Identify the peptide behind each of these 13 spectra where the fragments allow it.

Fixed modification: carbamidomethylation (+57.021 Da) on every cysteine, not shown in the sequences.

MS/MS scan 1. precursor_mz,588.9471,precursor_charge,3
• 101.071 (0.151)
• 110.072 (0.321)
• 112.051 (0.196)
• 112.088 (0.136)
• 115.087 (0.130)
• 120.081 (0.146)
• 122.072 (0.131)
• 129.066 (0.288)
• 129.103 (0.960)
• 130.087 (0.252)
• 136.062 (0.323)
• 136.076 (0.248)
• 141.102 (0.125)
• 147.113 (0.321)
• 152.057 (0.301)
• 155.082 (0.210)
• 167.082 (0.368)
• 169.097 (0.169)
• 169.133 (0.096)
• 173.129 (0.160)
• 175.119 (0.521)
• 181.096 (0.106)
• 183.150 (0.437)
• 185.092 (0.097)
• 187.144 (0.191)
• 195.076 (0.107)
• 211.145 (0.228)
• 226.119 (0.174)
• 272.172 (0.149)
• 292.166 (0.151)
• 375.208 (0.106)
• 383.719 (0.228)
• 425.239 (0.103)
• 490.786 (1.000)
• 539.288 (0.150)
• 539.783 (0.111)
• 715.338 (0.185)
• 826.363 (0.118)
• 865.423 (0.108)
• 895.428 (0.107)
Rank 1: AGAPLYKAPT[Phospho]PNGENGK
Assignment confidence: likely, 80%
Close rivals: AGAPLY[Phospho]KAPTPNGENGK - unlikely, 10%
Localization is not certain.
Peak assignments for the first candidate:
101.071 → a2
129.066 → b2
129.103 → y1-H2O
130.087 → y1-NH3
136.076 → imm. Y
147.113 → y1
715.338 → y7
895.428 → y9-H3PO4

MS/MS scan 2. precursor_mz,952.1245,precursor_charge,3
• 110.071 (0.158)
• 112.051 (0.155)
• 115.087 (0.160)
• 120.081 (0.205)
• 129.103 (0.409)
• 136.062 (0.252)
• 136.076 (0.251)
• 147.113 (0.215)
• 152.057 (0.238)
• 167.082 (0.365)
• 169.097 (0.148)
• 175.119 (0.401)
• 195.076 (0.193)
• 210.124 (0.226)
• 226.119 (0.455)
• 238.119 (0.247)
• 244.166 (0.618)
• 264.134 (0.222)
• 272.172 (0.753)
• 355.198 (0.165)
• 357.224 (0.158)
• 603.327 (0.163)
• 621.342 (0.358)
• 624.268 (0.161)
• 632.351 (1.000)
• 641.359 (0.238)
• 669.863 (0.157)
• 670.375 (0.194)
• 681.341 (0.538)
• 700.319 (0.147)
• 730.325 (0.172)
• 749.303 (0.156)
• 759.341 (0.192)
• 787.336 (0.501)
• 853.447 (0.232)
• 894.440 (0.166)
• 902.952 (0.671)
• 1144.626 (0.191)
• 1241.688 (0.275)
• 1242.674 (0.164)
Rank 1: VDNASHYPPPTVAS[Phospho]PPPVSTTTSVQPK
Assignment confidence: likely, 75%
Close rivals: VDNASHYPPPT[Phospho]VASPPPVSTTTSVQPK - unlikely, 15%
Localization is not certain.
Peak assignments for the first candidate:
110.071 → imm. H
129.103 → y1-H2O
136.076 → imm. Y
147.113 → y1
244.166 → y2
355.198 → y3-NH3
621.342 → y12²⁺
624.268 → b6
641.359 → y6-H2O
669.863 → y13²⁺
759.341 → a7
787.336 → b7
1144.626 → y11
1241.688 → y12

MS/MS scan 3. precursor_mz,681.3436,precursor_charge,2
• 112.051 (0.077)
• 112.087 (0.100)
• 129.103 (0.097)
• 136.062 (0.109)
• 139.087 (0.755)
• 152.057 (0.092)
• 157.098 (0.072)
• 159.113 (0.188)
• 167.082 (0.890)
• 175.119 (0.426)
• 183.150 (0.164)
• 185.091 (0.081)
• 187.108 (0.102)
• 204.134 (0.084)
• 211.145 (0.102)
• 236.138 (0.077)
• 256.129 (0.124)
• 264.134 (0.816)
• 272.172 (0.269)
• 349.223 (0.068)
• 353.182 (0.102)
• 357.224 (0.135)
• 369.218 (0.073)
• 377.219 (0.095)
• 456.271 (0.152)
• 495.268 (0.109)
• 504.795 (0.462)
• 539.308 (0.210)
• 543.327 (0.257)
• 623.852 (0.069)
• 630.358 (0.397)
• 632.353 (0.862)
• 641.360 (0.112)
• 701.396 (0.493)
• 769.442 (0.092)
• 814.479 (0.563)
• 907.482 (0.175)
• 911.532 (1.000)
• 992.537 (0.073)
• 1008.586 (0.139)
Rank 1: SVS[Phospho]PPLASPTGIR
Assignment confidence: confident, 99%
Mods: phosphorylation on S3
Formula: C56H97N16O21P
Monoisotopic mass: 1360.6752 Da
Share of listed intensity explained: 67%
Order taken from the database: S1-V2, P9-I12
Peak assignments:
112.087 → imm. R-NH3
157.098 → int SP-CO
159.113 → a2
167.082 → int SP-H2O
175.119 → y1
183.150 → int PL-CO
185.091 → int SP
187.108 → b2
211.145 → int PL
256.129 → b3-H3PO4
353.182 → b4-H3PO4
456.271 → y9²⁺
504.795 → y10²⁺
539.308 → y11-H3PO4²⁺
543.327 → y5
630.358 → y6
632.353 → precursor-H3PO4²⁺
701.396 → y7
814.479 → y8
911.532 → y9
1008.586 → y10

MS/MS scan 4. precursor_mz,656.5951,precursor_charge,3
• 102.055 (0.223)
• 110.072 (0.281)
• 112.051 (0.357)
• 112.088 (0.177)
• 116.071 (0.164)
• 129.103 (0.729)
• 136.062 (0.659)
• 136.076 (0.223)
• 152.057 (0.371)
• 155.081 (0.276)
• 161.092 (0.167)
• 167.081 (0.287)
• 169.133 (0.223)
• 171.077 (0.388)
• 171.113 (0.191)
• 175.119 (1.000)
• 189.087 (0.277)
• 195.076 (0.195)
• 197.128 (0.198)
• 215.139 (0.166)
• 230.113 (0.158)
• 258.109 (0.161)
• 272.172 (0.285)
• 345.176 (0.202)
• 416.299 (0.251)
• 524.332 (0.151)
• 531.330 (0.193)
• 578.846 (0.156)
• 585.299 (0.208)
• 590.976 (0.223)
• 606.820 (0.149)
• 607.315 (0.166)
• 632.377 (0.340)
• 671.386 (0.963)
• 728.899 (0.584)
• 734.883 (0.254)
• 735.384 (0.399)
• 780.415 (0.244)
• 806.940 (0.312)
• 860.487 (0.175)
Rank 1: T[Phospho]PMDS[Phospho]DTEADLTDIKR
Assignment confidence: possible, 55%
Close rivals: T[Phospho]PMDSDT[Phospho]EADLTDIKR - unlikely, 25%; TPMDS[Phospho]DT[Phospho]EADLTDIKR - unlikely, 5%
Localization is not certain.
Peak assignments for the first candidate:
102.055 → imm. E
112.088 → imm. R-NH3
175.119 → y1
416.299 → y3
531.330 → y4
632.377 → y5
860.487 → y7

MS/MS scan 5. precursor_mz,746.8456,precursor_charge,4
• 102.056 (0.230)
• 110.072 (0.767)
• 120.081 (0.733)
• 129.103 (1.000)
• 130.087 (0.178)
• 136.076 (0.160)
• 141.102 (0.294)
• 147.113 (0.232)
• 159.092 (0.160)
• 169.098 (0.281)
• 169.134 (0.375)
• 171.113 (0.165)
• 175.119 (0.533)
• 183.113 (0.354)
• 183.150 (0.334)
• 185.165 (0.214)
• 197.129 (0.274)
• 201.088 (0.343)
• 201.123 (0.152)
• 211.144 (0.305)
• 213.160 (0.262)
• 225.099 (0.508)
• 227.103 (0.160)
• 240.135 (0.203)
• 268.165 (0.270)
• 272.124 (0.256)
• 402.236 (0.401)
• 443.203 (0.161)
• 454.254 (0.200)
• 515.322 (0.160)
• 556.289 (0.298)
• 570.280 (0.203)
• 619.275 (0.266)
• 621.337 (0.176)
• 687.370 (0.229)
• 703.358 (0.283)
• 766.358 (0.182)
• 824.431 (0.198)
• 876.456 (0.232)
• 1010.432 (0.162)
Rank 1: [Acetyl]-S[Phospho]VKEHHS[Phospho]TVGAIAEAVAEAAHGDLPGTK
Assignment confidence: unlikely, 25%
Close rivals: [Acetyl]-S[Phospho]VKEHHST[Phospho]VGAIAEAVAEAAHGDLPGTK - unlikely, 15%; [Acetyl]-SVKEHHS[Phospho]T[Phospho]VGAIAEAVAEAAHGDLPGTK - unlikely, 15%
Localization is not certain.
Peak assignments for the first candidate:
102.056 → imm. E
110.072 → imm. H
129.103 → y1-H2O
130.087 → y1-NH3
147.113 → y1
268.165 → int LPG
272.124 → int AEA
402.236 → y4
515.322 → y5
619.275 → b11-H3PO4²⁺
687.370 → y7
824.431 → y8

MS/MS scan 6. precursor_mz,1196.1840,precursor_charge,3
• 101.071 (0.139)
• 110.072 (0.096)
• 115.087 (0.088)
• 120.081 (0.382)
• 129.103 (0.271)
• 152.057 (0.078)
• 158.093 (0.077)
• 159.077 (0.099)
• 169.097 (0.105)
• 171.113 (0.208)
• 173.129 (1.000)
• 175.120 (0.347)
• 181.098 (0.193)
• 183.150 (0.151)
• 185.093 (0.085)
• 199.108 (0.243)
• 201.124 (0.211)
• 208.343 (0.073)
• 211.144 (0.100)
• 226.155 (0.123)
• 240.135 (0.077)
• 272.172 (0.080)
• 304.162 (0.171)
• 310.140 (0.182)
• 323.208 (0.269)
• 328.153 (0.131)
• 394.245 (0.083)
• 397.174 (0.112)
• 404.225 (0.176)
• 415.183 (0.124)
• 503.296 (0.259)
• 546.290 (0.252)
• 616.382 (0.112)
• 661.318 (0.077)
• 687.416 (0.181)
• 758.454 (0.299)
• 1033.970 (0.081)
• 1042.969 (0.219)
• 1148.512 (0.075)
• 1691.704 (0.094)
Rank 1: TVPTESFFNFFSPPKAPTDDDES[Phospho]TTSDIEER
Assignment confidence: unlikely, 35%
Close rivals: TVPTESFFNFFSPPKAPTDDDEST[Phospho]TSDIEER - unlikely, 20%; TVPTESFFNFFSPPKAPTDDDESTTS[Phospho]DIEER - unlikely, 20%; TVPTESFFNFFSPPKAPTDDDESTT[Phospho]SDIEER - unlikely, 15%
Localization is not certain.
Peak assignments for the first candidate:
120.081 → imm. F
158.093 → y1-NH3
169.097 → int AP
171.113 → int PT-CO
173.129 → a2
175.120 → y1
181.098 → int PT-H2O
185.093 → int SP
199.108 → int PT
201.124 → b2
226.155 → int PK
304.162 → y2
310.140 → int PTE-H2O
323.208 → int PPK
328.153 → int PTE
394.245 → int PPKA
415.183 → int PTES
546.290 → y4
661.318 → y5
1042.969 → y19-H3PO4²⁺
1148.512 → y10-H3PO4
1691.704 → y15-H3PO4

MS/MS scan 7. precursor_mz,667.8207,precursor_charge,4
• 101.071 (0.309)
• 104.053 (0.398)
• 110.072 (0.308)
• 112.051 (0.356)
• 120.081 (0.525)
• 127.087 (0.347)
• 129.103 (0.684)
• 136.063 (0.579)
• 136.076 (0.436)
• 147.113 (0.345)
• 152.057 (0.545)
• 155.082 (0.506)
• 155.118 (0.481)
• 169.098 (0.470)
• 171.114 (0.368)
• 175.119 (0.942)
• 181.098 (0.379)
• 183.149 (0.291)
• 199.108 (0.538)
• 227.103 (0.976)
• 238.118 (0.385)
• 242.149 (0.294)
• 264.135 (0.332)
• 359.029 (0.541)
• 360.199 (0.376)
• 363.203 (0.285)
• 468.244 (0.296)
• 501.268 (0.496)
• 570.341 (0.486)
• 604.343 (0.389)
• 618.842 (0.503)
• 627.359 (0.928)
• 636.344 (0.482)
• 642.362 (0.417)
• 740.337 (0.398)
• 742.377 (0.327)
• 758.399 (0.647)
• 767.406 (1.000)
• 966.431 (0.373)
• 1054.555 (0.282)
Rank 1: LPS[Phospho]PPPAPEIQIGPTS[Phospho]PAMGPIANR
Assignment confidence: likely, 65%
Close rivals: LPS[Phospho]PPPAPEIQIGPT[Phospho]SPAMGPIANR - unlikely, 20%
Localization is not certain.
Peak assignments for the first candidate:
101.071 → imm. Q
104.053 → imm. M
175.119 → y1
183.149 → a2
360.199 → y3
363.203 → int PPPA
468.244 → int PEIQ
570.341 → y5
627.359 → y6
642.362 → b7-H3PO4
740.337 → b7
758.399 → y7
966.431 → b9

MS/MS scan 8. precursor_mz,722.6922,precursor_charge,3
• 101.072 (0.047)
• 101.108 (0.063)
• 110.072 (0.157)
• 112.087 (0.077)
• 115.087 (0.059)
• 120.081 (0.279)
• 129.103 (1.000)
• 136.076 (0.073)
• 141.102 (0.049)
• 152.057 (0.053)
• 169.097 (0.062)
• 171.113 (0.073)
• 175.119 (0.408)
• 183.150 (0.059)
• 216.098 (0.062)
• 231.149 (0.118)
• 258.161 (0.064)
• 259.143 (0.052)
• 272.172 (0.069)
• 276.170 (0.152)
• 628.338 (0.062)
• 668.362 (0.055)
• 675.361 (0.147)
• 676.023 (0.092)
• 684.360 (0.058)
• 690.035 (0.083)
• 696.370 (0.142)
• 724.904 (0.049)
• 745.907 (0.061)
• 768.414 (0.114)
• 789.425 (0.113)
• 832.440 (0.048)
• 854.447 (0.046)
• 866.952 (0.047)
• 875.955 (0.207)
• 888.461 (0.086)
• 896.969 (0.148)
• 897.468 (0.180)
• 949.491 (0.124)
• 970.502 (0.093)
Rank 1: KFSQSVGPGAVRPES[Phospho]PMRR
Assignment confidence: confident, 99%
Mods: phosphorylation on S15
Formula: C89H149N30O29PS
Monoisotopic mass: 2165.0565 Da
Share of listed intensity explained: 44%
Order taken from the database: K1-F2, S3-G9, A10-R18
Peak assignments:
101.072 → imm. Q
101.108 → a1
112.087 → imm. R-NH3
120.081 → imm. F
175.119 → y1
258.161 → b2-H2O
259.143 → b2-NH3
276.170 → b2
628.338 → y5-H3PO4
690.035 → precursor-H3PO4³⁺
696.370 → y13-H3PO4²⁺
745.907 → y14-H3PO4²⁺
789.425 → y15-H3PO4²⁺
854.447 → y7-H3PO4
888.461 → b9
896.969 → y17-H3PO4²⁺
897.468 → y17-H3PO4²⁺ iso1
970.502 → y18-H3PO4²⁺

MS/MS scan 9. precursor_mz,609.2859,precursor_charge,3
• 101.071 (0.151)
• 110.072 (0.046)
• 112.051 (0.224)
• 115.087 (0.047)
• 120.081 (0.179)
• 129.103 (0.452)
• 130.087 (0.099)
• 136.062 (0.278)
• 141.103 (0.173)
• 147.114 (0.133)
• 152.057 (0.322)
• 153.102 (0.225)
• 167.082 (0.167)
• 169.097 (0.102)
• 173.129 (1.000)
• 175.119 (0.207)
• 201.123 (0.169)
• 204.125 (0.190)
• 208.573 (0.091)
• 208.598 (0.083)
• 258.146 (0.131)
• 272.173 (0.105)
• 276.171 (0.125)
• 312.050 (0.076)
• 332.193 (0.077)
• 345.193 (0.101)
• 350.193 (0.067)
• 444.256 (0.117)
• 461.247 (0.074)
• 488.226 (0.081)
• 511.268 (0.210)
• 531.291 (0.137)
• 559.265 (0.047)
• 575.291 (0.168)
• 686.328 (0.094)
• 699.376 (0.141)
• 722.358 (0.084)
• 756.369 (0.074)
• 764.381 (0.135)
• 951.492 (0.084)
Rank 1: TVGVNDS[Phospho]RTELNGAGQK
Assignment confidence: possible, 50%
Close rivals: TVGVNDSRT[Phospho]ELNGAGQK - possible, 40%
Localization is not certain.
Peak assignments for the first candidate:
101.071 → imm. Q
129.103 → y1-H2O
130.087 → y1-NH3
147.114 → y1
173.129 → a2
201.123 → b2
258.146 → b3
332.193 → y3
686.328 → y13-H3PO4²⁺
764.381 → y15-H3PO4²⁺

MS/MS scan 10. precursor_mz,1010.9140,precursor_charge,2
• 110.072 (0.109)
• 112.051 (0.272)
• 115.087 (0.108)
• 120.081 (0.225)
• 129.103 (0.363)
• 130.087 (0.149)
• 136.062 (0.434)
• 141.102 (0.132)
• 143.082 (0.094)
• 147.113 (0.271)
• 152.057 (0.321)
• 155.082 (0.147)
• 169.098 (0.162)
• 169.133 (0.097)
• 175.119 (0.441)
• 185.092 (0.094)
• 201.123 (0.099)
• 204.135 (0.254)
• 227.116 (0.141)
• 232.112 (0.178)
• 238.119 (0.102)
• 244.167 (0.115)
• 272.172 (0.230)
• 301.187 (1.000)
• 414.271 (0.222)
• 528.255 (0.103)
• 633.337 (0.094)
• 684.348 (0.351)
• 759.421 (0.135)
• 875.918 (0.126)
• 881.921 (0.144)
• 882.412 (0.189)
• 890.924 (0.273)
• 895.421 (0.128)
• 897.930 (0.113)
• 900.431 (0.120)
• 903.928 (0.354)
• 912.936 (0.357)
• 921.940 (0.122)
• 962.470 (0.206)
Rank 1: SRQSS[Phospho]NTSLT[Phospho]DFNTFR
Assignment confidence: unlikely, 15%
Close rivals: SRQSS[Phospho]NTS[Phospho]LTDFNTFR - unlikely, 15%; SRQS[Phospho]SNTSLT[Phospho]DFNTFR - unlikely, 10%; SRQS[Phospho]SNTS[Phospho]LTDFNTFR - unlikely, 5%
Localization is not certain.
Peak assignments for the first candidate:
120.081 → imm. F
175.119 → y1
227.116 → b2-NH3
528.255 → b5-H3PO4
684.348 → y5
882.412 → y7-H3PO4

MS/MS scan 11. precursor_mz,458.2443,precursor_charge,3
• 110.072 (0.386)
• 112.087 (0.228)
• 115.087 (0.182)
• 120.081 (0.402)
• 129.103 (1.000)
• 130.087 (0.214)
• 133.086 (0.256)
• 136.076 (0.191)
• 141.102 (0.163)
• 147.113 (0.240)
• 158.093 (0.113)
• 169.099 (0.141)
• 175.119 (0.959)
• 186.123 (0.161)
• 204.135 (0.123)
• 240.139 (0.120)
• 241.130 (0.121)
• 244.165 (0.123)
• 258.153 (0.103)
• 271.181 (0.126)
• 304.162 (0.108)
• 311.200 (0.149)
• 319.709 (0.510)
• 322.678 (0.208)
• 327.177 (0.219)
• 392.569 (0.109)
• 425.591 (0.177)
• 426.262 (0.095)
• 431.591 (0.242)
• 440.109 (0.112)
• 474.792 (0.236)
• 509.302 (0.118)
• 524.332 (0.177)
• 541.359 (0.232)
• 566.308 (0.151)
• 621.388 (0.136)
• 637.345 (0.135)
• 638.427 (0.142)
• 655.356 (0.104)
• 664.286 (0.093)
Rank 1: TRS[Phospho]PAAAPPIRR
Assignment confidence: confident, 99%
Mods: phosphorylation on S3
Formula: C55H98N21O18P
Monoisotopic mass: 1371.7136 Da
Share of listed intensity explained: 50%
Order taken from the database: T1-R2, P9-R11
Peak assignments:
112.087 → imm. R-NH3
141.102 → int PA-CO
158.093 → y1-NH3
169.099 → int PA
175.119 → y1
241.130 → b2-NH3
258.153 → b2
271.181 → y4²⁺
311.200 → y5-NH3²⁺
319.709 → y5²⁺
327.177 → b3-H3PO4
425.591 → precursor-H3PO4³⁺
426.262 → y8²⁺
474.792 → y9²⁺
509.302 → y10-H3PO4²⁺
524.332 → y4-NH3
541.359 → y4
566.308 → b6-H3PO4
621.388 → y5-NH3
637.345 → b7-H3PO4
664.286 → b6

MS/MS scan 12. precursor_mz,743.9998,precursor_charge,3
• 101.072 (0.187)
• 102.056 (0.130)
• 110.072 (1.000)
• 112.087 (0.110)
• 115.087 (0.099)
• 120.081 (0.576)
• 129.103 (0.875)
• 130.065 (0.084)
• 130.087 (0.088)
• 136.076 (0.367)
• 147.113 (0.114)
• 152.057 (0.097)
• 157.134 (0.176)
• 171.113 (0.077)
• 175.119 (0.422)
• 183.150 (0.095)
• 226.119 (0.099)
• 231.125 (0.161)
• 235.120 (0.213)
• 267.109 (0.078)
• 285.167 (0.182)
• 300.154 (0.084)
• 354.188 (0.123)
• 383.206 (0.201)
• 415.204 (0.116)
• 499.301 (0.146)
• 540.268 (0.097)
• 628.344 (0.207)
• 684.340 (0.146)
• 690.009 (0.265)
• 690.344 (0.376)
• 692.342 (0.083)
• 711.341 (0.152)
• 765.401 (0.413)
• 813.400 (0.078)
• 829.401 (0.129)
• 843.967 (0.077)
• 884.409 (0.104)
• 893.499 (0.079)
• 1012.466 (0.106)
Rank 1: RQS[Phospho]WSQEQYKHEM[Oxidation]QLR
Assignment confidence: probable, 90%
Close rivals: RQSWS[Phospho]QEQYKHEM[Oxidation]QLR - unlikely, 10%
Localization is not certain.
Mods: phosphorylation on S3 and oxidation on M13
Formula: C91H141N30O32PS
Monoisotopic mass: 2228.9787 Da
Share of listed intensity explained: 53%
Order taken from the database: R1-Q2, S3-K10, E12-L15
Peak assignments for the first candidate:
101.072 → imm. Q
102.056 → imm. E
110.072 → imm. H
112.087 → imm. R-NH3
136.076 → imm. Y
175.119 → y1
285.167 → b2
354.188 → b3-H3PO4
383.206 → y6-CH4SO²⁺
415.204 → y6²⁺
499.301 → y4-CH4SO
540.268 → b4-H3PO4
628.344 → y5-CH4SO
692.342 → y5
711.341 → precursor-H3PO4³⁺
765.401 → y6-CH4SO
829.401 → y6
884.409 → b7-H3PO4
893.499 → y7-CH4SO
1012.466 → b8-H3PO4

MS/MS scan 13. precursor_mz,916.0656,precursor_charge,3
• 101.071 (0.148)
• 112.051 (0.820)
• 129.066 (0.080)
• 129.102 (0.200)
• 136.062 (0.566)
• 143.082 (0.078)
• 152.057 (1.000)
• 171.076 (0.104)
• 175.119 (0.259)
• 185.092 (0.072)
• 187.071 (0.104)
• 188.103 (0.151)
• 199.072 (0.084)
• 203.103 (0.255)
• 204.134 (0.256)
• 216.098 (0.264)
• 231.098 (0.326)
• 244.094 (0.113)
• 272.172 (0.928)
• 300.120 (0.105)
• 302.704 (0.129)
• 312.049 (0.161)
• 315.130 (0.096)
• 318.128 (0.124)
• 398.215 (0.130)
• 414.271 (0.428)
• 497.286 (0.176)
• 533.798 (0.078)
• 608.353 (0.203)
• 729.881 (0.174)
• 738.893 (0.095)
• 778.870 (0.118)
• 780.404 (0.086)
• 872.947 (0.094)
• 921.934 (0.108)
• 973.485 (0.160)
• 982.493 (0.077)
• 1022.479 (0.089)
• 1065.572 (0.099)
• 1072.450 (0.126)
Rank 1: TESSSLSNGGATPAGASNGARS[Phospho]PLGS[Phospho]PR
Assignment confidence: possible, 60%
Close rivals: TESSSLSNGGATPAGAS[Phospho]NGARSPLGS[Phospho]PR - unlikely, 15%; TESSSLSNGGAT[Phospho]PAGASNGARSPLGS[Phospho]PR - unlikely, 10%
Localization is not certain.
Peak assignments for the first candidate:
175.119 → y1
203.103 → a2
216.098 → int GAS
231.098 → b2
272.172 → y2
300.120 → b3-H2O
318.128 → b3
398.215 → y4-H3PO4
608.353 → y6-H3PO4
778.870 → y16-H3PO4²⁺
921.934 → y20-H3PO4²⁺
1022.479 → y22-H3PO4²⁺

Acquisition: The sample was taken from Neurospora crassa. The digestion used trypsin. The peptides were measured on Q Exactive.